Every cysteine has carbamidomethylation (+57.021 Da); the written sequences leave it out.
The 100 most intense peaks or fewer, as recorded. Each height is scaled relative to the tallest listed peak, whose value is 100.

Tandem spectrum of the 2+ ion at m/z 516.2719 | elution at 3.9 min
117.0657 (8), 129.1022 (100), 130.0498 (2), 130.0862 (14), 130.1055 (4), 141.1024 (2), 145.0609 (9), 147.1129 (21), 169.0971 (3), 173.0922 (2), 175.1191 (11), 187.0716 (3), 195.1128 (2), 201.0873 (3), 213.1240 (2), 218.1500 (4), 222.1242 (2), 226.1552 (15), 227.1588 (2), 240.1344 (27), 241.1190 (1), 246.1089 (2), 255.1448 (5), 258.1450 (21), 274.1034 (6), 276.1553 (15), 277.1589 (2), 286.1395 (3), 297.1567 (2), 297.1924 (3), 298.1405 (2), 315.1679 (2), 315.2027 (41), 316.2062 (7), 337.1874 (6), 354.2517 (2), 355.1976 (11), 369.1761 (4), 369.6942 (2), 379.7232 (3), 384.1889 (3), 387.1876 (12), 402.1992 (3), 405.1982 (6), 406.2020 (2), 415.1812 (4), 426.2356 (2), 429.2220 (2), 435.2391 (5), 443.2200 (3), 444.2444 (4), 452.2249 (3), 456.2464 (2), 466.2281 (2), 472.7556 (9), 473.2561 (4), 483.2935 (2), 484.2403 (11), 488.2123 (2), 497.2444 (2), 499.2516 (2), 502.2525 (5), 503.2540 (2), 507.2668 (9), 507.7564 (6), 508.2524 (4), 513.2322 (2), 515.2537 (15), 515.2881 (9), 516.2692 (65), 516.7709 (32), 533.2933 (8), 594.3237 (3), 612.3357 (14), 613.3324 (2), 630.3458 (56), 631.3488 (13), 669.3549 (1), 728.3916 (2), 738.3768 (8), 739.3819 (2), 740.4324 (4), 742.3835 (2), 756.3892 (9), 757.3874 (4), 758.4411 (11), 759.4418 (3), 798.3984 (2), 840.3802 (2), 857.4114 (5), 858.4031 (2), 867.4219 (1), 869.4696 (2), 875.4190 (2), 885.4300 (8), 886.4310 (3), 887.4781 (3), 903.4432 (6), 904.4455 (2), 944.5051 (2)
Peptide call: SGEKPKEEK (prob. 0.99)
Mods: none
Chemical formula: C43H74N12O17
Theoretical neutral mass: 1030.5295 Da
Explained intensity: 73%
Labelled peaks:
  117.0657 a2
  129.1022 y1-H2O
  130.0862 y1-NH3
  130.1055 y1-H2O M+1
  145.0609 b2
  147.1129 y1
  187.0716 int GE
  226.1552 int KP
  227.1588 int KP M+1
  246.1089 a3
  258.1450 y2-H2O
  274.1034 b3
  276.1553 y2
  277.1589 y2 M+1
  297.1567 int GEK-H2O
  315.1679 int GEK
  337.1874 int EKP-H2O
  354.2517 int KPK
  355.1976 int EKP
  369.6942 b7-H2O 2+
  379.7232 y6 2+
  384.1889 b4-H2O
  387.1876 y3-H2O
  402.1992 b4
  405.1982 y3
  406.2020 y3 M+1
  435.2391 y7-H2O 2+
  443.2200 b8 2+
  444.2444 y7 2+
  472.7556 y8 2+
  473.2561 y8 2+ M+1
  483.2935 int EKPK
  484.2403 int PKEE
  499.2516 b5
  507.2668 precursor-H2O 2+
  507.7564 precursor-NH3 2+
  516.2692 precursor 2+
  516.7709 precursor 2+ M+1
  533.2933 y4
  612.3357 y5-H2O
  630.3458 y5
  631.3488 y5 M+1
  728.3916 a7
  738.3768 b7-H2O
  739.3819 b7-H2O M+1
  740.4324 y6-H2O
  756.3892 b7
  757.3874 b7 M+1
  758.4411 y6
  759.4418 y6 M+1
  867.4219 b8-H2O
  869.4696 y7-H2O
  885.4300 b8
  886.4310 b8 M+1
  887.4781 y7
  944.5051 y8

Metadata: Origin (species): Homo sapiens. Conditions of this sample: clinical group: histologically normal; time: adult; material: prostate; extract: basic reversed-phase peptide fractionation; method: basic reversed-phase fractionation, LTQ Orbitrap Elite; fraction: 03. Protease for the digest: trypsin. Fragmentation technique: HCD.